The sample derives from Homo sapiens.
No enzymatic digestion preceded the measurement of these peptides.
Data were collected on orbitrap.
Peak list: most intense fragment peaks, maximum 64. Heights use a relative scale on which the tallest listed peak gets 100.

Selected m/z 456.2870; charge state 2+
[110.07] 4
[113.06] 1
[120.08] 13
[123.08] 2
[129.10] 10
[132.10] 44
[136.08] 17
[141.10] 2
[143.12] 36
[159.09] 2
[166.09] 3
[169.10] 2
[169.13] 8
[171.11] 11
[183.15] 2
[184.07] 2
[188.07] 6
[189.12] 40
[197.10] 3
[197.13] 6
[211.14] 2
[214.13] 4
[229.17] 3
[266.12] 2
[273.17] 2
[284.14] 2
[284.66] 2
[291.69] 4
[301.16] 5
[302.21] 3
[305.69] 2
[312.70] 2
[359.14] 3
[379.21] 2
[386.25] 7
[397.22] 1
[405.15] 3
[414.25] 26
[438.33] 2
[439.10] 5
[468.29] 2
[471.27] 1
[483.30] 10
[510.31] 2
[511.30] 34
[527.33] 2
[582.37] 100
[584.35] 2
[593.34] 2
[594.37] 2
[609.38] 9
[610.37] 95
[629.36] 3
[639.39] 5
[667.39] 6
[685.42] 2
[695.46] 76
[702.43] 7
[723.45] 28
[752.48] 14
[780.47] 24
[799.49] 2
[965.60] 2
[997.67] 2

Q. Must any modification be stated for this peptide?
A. No.

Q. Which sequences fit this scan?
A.
1) GRSLPVLGL - 99%

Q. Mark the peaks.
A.
ion	m/z
y1	132.10
y2	189.12
y3	302.21
b2	214.13
b3	301.16
b4	414.25
b5	511.30
b6	610.37
b6++	305.69
b7	723.45
b8	780.47
y2-H2O	171.11
b2-NH3	197.10
b3-NH3	284.14
b4-NH3	397.22
b6-NH3	593.34
a3	273.17
a4	386.25
a5	483.30
a6	582.37
a7	695.46
a8	752.48
int PV-CO	169.13
int LP-CO	183.15
int PV	197.13
int LP	211.14